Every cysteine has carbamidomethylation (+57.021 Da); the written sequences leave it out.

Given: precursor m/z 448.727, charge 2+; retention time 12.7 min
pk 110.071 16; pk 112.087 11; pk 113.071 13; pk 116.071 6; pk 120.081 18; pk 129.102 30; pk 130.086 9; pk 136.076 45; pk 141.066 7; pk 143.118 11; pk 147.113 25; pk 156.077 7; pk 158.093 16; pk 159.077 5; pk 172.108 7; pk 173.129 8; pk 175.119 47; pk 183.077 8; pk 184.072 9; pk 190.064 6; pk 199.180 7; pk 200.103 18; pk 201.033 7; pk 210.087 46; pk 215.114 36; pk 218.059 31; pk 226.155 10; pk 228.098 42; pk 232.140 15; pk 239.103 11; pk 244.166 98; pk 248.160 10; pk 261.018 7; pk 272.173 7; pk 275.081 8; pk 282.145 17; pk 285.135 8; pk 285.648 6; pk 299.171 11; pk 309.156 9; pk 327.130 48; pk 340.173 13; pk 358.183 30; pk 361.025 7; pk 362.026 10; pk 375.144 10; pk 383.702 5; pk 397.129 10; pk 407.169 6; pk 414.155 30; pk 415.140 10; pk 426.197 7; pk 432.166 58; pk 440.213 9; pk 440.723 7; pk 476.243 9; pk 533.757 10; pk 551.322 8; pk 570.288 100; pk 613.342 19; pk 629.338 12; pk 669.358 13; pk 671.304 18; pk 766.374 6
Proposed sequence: (+26)-NSVPNDPK (0.85); or something unlisted (0.15)
Modifications: an acetaldehyde adduct on the N-terminus
Calculated mass: 895.4399 Da
Bond coverage: 5 of 7
Stretches of unproven order: P4-D6
Annotated peaks: 570.288 is y5+; 244.166 is y2+; 327.130 is int. PND; 210.087 is b2-H2O+; 228.098 is b2+; 129.102 is y1-H2O+; 147.113 is y1+; 200.103 is a2+; 669.358 is y6+; 113.071 is a1+; 299.171 is a3+; 226.155 is y2-H2O+; 309.156 is b3-H2O+; 130.086 is y1-NH3+; 440.213 is prec-NH3++; 141.066 is b1+; 426.197 is int. VPND; 285.648 is y5++

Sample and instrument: Enzyme: trypsin. Peptides were fragmented with HCD and the spectra were recorded on Orbitrap Exploris 480.